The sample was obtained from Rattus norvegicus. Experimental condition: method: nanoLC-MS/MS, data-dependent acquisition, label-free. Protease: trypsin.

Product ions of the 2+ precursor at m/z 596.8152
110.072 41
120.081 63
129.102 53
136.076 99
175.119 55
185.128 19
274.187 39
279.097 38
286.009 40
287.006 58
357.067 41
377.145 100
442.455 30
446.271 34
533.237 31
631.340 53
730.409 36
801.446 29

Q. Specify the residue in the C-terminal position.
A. Arginine (R)

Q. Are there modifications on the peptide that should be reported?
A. Yes. Modification list: deamidation on Q7.

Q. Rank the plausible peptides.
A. YDIAVVQ(deam)EVR (strong)

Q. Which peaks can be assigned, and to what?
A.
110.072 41 n/a
120.081 63 n/a
129.102 53 n/a
136.076 99 immonium Y
175.119 55 y1
185.128 19 int IA
274.187 39 y2
279.097 38 b2
286.009 40 n/a
287.006 58 n/a
357.067 41 n/a
377.145 100 n/a
442.455 30 n/a
446.271 34 n/a
533.237 31 n/a
631.340 53 y5
730.409 36 y6
801.446 29 y7

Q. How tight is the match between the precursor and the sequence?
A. Calc. m/z 596.8141, error +1.9 ppm.

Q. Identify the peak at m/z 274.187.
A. You are looking at y2 at m/z 274.187, which corresponds to the last 2 residues (VR), charge 1+.

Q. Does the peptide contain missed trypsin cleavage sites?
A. There are none.

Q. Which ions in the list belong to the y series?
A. y1, y2, y5, y6 and y7.